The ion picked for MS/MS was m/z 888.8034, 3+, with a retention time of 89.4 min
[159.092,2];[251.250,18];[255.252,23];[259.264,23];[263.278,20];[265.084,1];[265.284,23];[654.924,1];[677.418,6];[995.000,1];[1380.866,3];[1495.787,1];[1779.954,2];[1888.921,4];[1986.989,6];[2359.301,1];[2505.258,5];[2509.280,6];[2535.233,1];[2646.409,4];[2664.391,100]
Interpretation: [+304.2071]-WQETC[+57.0215]C[+57.0215]DATK[+304.2071]VPEK[+304.2071]
Conf.: 60%
Competing matches: other (40%)
Precursor neutral mass: 2663.388 Da
Matched peaks: 159.092 = Imm-W; 677.418 = y3; 1380.866 = y7; 1888.921 = b10; 2664.391 = precursor

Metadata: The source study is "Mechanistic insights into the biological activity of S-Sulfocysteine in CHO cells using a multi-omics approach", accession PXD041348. In terms of species, the sample is from Cricetulus griseus. Experimental condition: run type: fraction series; strain: CHO-K1 GS; material: cells; extract: tryptic peptides, high pH reversed-phase fraction; fraction: fraction 3. Proteolysis was carried out with trypsin. MS used: timsTOF Pro.